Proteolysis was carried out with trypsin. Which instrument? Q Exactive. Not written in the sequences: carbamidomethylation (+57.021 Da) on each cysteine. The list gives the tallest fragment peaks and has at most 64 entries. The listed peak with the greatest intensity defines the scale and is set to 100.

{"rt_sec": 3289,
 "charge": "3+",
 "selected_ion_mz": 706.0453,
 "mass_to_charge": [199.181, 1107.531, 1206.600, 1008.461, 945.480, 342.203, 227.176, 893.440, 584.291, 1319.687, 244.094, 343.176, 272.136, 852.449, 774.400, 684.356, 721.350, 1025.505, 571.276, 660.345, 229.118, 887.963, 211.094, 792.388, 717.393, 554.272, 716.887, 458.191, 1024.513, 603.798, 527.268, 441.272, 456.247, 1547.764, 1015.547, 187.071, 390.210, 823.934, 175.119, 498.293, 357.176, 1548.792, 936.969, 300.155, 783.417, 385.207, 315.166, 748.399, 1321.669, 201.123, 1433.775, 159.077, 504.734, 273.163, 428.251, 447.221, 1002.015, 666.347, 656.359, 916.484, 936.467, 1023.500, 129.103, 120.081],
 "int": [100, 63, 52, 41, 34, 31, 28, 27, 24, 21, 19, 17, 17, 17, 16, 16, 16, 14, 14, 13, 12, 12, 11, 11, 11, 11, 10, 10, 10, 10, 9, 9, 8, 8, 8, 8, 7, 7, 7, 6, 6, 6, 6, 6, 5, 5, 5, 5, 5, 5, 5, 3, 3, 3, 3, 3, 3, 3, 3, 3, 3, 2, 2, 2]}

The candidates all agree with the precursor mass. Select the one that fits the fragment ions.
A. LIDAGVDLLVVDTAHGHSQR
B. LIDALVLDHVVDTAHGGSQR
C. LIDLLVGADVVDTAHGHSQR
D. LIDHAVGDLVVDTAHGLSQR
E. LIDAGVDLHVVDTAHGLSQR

Option A, LIDAGVDLLVVDTAHGHSQR.

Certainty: very high
Identified fragments: 199.181 -> a2 | 1107.531 -> y10 | 1206.600 -> y11 | 1008.461 -> y9 | 945.480 -> y18++ | 342.203 -> b3 | 227.176 -> b2 | 893.440 -> y8 | 584.291 -> y5 | 1319.687 -> y12 | 244.094 -> DAG internal | 852.449 -> y16++ | 774.400 -> y14++ | 684.356 -> b7 | 721.350 -> y6 | 660.345 -> y12++ | 229.118 -> ID internal | 887.963 -> y17++ | 792.388 -> y7 | 717.393 -> y13++ M+1 | 554.272 -> y10++ | 716.887 -> y13++ | 603.798 -> y11++ | 527.268 -> y4 | 441.272 -> VDLL internal | 187.071 -> DA internal | 390.210 -> y3 | 823.934 -> y15++ | 175.119 -> y1 | 357.176 -> IDAG internal | 936.969 -> y18-NH3++ | 300.155 -> IDA internal | 385.207 -> GVDL internal | 201.123 -> ID-CO internal | 159.077 -> DA-CO internal | 504.734 -> y9++ | 447.221 -> y8++ | 1002.015 -> y19++ | 666.347 -> b7-H2O | 656.359 -> a7 | 936.467 -> y18-H2O++